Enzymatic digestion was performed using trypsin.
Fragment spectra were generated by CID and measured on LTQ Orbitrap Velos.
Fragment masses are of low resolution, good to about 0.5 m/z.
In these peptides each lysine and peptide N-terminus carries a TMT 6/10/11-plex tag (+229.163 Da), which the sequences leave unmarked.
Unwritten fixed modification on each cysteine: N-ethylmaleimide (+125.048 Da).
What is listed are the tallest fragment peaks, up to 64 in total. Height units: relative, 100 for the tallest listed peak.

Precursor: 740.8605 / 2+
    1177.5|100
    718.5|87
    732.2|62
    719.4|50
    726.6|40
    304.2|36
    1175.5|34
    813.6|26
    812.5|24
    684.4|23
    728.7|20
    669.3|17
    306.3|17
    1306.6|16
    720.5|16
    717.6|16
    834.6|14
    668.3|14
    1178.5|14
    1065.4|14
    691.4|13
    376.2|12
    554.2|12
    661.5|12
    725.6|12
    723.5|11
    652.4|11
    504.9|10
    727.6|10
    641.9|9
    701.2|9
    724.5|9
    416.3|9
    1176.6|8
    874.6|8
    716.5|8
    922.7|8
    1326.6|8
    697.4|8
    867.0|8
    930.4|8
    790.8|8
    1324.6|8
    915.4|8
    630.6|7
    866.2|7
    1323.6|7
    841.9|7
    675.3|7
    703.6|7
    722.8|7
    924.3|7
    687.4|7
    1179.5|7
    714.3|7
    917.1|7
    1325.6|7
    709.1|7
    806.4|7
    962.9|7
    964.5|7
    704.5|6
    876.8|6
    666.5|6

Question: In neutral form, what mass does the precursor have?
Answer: 1479.706 Da = 2 × (m/z − 1.00728).

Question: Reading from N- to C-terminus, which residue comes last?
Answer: R (arginine).

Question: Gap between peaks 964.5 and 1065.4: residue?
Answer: The observed gap, 100.9, agrees with the residue mass of threonine (T), 101.0.

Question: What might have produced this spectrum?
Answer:
1) WTLGFCDER	99%

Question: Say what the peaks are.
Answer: y2 (304.2), y7 (964.5), y8 (1065.4), b1 (416.3), b3 (630.6), b4 (687.4), b5 (834.6), b7 (1177.5), b8 (1306.6), b4-H2O (669.3), a5 (806.4), precursor-H2O(2+) (732.2), b7 M+1 (1178.5)